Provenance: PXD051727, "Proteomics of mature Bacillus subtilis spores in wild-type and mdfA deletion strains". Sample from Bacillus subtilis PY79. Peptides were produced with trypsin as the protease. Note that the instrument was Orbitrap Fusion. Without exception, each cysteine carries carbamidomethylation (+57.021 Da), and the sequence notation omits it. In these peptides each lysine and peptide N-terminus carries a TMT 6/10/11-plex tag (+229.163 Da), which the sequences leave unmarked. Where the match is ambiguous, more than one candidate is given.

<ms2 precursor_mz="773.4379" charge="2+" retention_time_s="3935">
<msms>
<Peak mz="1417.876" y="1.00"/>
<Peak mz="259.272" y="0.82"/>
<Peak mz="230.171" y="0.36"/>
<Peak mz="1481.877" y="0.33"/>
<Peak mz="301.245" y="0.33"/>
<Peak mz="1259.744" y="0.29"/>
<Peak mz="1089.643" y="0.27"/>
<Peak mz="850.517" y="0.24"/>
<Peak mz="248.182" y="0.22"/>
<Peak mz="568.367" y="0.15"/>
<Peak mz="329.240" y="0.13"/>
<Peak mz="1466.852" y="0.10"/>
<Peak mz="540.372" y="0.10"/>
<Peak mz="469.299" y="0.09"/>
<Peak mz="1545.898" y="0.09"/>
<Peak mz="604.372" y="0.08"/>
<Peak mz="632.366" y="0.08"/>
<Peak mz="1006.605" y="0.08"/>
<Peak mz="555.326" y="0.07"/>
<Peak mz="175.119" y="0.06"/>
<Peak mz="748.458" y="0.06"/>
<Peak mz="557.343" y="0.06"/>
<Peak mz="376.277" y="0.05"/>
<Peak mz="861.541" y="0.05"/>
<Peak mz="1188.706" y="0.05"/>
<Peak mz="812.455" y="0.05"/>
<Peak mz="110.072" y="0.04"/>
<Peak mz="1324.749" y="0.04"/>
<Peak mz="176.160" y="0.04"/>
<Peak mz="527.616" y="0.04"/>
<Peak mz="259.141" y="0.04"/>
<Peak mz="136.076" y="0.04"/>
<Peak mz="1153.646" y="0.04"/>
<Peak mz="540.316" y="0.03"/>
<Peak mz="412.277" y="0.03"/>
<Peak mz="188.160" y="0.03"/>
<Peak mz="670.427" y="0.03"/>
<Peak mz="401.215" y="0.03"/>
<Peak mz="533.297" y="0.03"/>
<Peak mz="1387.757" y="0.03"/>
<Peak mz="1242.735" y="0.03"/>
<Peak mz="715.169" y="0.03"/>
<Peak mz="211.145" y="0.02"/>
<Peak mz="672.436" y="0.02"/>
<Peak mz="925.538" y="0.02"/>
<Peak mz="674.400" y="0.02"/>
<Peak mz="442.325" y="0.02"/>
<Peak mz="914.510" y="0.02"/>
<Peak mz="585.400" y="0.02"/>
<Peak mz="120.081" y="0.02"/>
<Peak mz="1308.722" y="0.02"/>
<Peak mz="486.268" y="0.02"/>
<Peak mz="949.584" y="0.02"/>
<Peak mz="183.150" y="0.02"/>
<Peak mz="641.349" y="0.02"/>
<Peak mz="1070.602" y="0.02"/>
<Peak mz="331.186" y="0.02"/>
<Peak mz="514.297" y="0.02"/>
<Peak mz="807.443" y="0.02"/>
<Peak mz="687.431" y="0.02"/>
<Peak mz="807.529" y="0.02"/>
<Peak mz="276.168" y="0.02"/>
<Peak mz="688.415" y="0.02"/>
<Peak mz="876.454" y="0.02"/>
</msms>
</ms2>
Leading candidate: VM[Oxidation]GVPM[Oxidation]IPLATR [90%]
PTMs: oxidation on M2 and oxidation on M6 | Precursor error: -0.6 ppm | Bond coverage: 8 of 11 | Source protein: Carbamoyl phosphate synthase arginine-specific large chain (carB, P18185) | Taxon: Bacillus subtilis | Residues the ladder does not order: P5-M6, P8-A10
Marked peaks:
175.119: y1
230.171: tag ion
259.141: y2-NH3
276.168: y2
301.245: a1
329.240: b1
412.277: b2-CH4SO
469.299: b3-CH4SO
533.297: b3
540.316: y5-NH3
557.343: y5
568.367: b4-CH4SO
604.372: a4
632.366: b4
670.427: y6
812.455: b6-CH4SO
850.517: y8-CH4SO
876.454: b6
914.510: y8
925.538: b7-CH4SO
949.584: y9-CH4SO
1006.605: y10-CH4SO
1070.602: y10
1153.646: y11-CH4SO